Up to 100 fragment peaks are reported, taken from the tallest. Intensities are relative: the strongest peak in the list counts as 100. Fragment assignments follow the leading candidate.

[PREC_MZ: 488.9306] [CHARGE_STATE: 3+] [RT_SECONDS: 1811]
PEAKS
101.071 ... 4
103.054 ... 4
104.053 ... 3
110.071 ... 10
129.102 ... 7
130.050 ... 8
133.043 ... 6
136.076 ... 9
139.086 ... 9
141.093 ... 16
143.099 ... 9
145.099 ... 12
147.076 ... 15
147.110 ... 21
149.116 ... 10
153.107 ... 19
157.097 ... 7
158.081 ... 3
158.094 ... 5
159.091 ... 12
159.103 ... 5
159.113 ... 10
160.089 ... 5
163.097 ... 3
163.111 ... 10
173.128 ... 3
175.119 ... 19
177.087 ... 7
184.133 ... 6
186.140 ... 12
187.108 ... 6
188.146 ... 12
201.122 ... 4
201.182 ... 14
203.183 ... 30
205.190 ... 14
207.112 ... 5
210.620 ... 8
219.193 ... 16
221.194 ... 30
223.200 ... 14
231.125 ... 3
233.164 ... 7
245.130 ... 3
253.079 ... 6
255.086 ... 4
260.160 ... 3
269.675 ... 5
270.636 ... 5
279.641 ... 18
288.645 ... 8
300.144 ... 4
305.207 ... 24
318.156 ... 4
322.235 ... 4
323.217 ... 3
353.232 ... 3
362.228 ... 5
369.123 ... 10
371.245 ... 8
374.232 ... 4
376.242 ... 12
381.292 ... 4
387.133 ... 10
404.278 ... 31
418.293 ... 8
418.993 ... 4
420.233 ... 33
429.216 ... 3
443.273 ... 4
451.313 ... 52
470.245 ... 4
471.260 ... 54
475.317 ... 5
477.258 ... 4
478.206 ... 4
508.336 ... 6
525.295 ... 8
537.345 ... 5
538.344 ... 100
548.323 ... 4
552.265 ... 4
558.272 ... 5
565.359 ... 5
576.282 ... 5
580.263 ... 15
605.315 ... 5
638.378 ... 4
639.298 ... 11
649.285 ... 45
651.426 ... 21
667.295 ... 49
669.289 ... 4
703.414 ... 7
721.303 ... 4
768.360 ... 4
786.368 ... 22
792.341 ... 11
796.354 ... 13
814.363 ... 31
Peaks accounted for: 451.313 = y1 +K(itraq8) | 538.344 = y2 +S | 269.675 = y2^2+ | 651.426 = y3 +I | 420.233 = b1 +(itraq8)-D | 580.263 = b2 +C(cam) | 667.295 = b3 +S | 814.363 = b4 +F | 649.285 = b3-H2O | 796.354 = b4-H2O | 552.265 = a2 | 639.298 = a3 | 786.368 = a4 | 305.207 = intact tag
Candidate peptides:
- (itraq8)-DC(cam)SFISK(itraq8) [0.90]
Elemental formula: C50[13C]14H105N15[15N]2O19S
Theoretical neutral mass: 1463.7904 Da
Mass error: -13.9 ppm
Matched intensity: 36%
Bonds covered: 6 of 6
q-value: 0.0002
Source protein: Uncharacterized protein (C7M84_002967, A0A423TPE8)
Measured neutral mass: 1463.770 Da
Order not shown by the fragments: none

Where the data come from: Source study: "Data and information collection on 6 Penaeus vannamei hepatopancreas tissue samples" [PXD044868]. Sample source (organism): Penaeus vannamei. Sample details: material: hepatopancreas; treatment: white spot syndrome virus infection; time: 12 h post infection. Digested with trypsin. MS used: Q Exactive HF.